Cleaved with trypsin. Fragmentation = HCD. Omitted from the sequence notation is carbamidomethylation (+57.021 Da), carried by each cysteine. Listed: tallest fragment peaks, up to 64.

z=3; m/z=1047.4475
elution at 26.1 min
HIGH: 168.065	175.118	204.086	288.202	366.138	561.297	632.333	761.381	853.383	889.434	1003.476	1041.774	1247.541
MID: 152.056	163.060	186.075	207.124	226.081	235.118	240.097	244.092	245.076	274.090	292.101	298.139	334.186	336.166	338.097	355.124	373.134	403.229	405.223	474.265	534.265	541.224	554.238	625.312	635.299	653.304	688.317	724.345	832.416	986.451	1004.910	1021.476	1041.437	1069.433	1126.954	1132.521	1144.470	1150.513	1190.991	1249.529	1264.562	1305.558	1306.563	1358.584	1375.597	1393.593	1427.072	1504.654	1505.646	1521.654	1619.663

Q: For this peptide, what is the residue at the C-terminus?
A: Arginine (R)

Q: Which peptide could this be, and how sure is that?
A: MSTPHVAEPAENEQDEQDENGAEASADLR, probability 0.99

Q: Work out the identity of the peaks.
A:
- 175.118: y1
- 207.124: internal PH-CO
- 226.081: internal EN-H2O
- 235.118: internal PH
- 244.092: internal EN
- 245.076: internal DE
- 288.202: y2
- 298.139: internal AEP
- 334.186: internal PHV
- 336.166: internal TPH
- 355.124: internal ENE-H2O
- 373.134: internal ENE
- 403.229: y3
- 405.223: internal PHVA
- 474.265: y4
- 534.265: internal PHVAE
- 541.224: internal PAENE
- 554.238: b5
- 561.297: y5
- 625.312: a6
- 632.333: y6
- 635.299: b6-H2O
- 653.304: b6
- 688.317: y13 2+
- 724.345: b7
- 761.381: y7
- 832.416: y8
- 853.383: b8
- 889.434: y9
- 986.451: y10-NH3
- 1003.476: y10
- 1004.910: b18 2+
- 1021.476: b10
- 1041.437: parent-H2O 3+
- 1041.774: parent-NH3 3+
- 1069.433: b19 2+
- 1132.521: y11
- 1144.470: y21 2+
- 1150.513: b11
- 1247.541: y12
- 1264.562: b12
- 1358.584: y13-NH3
- 1375.597: y13
- 1393.593: b13
- 1427.072: b27 2+
- 1504.654: y14
- 1505.646: y14 iso1
- 1521.654: b14
- 1619.663: y15

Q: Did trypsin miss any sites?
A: Count: 0.